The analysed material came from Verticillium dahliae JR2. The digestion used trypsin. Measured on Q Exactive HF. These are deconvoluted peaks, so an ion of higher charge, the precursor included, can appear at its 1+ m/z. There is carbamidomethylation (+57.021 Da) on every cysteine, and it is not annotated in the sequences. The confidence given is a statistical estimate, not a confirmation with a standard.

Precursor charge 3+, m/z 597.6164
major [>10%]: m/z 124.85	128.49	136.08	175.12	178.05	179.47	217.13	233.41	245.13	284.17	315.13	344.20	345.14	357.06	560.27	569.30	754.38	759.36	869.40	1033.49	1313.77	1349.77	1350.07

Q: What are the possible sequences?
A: PFVTDQAYDGQGDIHK
Estimated probability: 0.99

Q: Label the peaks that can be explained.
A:
284.17  y2
569.30  y5
754.38  y7
869.40  y8
245.13  b2
344.20  b3
560.27  b5
759.36  b7
217.13  a2
315.13  int(DQA)
345.14  int(TDQ)
136.08  Imm-Y